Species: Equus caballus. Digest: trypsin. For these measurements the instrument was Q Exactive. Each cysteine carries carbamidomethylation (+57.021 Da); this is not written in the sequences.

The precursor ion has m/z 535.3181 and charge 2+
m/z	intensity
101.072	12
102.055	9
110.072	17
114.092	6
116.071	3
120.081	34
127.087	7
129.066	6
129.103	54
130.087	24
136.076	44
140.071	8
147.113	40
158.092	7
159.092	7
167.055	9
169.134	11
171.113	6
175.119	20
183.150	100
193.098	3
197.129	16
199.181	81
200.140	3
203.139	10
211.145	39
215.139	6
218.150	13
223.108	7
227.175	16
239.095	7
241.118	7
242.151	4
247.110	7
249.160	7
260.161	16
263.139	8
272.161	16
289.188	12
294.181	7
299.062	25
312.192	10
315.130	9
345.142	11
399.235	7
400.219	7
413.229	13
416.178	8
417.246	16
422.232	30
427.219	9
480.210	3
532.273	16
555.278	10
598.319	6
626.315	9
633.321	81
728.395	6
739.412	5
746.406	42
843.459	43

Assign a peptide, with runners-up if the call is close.
LLPLTDQAAK - very high

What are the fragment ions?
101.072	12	imm Q
102.055	9	?
110.072	17	?
114.092	6	?
116.071	3	?
120.081	34	?
127.087	7	?
129.066	6	?
129.103	54	y1-H2O
130.087	24	y1-NH3
136.076	44	?
140.071	8	?
147.113	40	y1
158.092	7	?
159.092	7	?
167.055	9	?
169.134	11	?
171.113	6	?
175.119	20	?
183.150	100	int. LP-CO
193.098	3	?
197.129	16	int. LT-H2O
199.181	81	a2
200.140	3	y2-H2O
203.139	10	?
211.145	39	int. LP
215.139	6	int. LT
218.150	13	y2
223.108	7	?
227.175	16	b2
239.095	7	?
241.118	7	?
242.151	4	?
247.110	7	?
249.160	7	?
260.161	16	?
263.139	8	?
272.161	16	y3-NH3
289.188	12	y3
294.181	7	int. PLT-H2O
299.062	25	?
312.192	10	int. PLT
315.130	9	int. DQA
345.142	11	int. TDQ
399.235	7	y4-H2O
400.219	7	y4-NH3
413.229	13	y8-H2O++
416.178	8	int. TDQA
417.246	16	y4
422.232	30	y8++
427.219	9	int. PLTD
480.210	3	?
532.273	16	y5
555.278	10	int. PLTDQ
598.319	6	?
626.315	9	int. PLTDQA
633.321	81	y6
728.395	6	y7-H2O
739.412	5	?
746.406	42	y7
843.459	43	y8

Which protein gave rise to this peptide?
Plectin (PLEC, A0A9L0RSR0), residues 3111 to 3120.

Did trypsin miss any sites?
None present.

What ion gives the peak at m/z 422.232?
What appears at m/z 422.232 is y8++, namely the last 8 residues (PLTDQAAK), charge 2+.

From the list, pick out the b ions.
b2.